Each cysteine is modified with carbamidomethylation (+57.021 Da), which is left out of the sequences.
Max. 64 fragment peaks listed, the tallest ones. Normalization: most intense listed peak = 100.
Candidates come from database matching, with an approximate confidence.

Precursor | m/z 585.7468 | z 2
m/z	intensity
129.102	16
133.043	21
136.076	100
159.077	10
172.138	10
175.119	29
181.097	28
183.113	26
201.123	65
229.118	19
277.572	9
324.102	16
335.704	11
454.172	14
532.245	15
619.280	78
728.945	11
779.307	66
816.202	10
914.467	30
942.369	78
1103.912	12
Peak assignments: 175.119 y1 +R, 532.245 y4 +QND, 619.280 y5 +S, 779.307 y6 +C, 942.369 y7 +Y, 229.118 b2 +EV, 201.123 a2, 324.102 YC internal, 133.043 imm(C(cam)), 136.076 imm(Y)
Call: EVYCSQNDR
ID confidence: firm, 99%
Could also be: n/a
Calculated mass: 1169.4771 Da
Precursor mass error: +1.6 ppm
Backbone bonds with an ion: 5 of 8
From protein: Iron-sulfur flavoprotein, putative (EHI_025710, C4MAX9)
Location: 61-69
Protein's organism: Entamoeba histolytica
Measured neutral mass: 1169.479 Da
Stretches of unproven order: E1-V2, Q6-D8

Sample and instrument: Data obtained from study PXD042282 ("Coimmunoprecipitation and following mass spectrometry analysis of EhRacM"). Species sampled: Entamoeba histolytica HM-1:IMSS. Recorded for this sample: strain: HM-1:IMSS; material: trophozoites; genotype: empty vector (pEhEx-HA mock); treatment: DSP crosslinking; medium: BIS medium; extract: anti-HA co-immunoprecipitation eluate. Protease used: trypsin. The spectra were recorded on Orbitrap Fusion Lumos.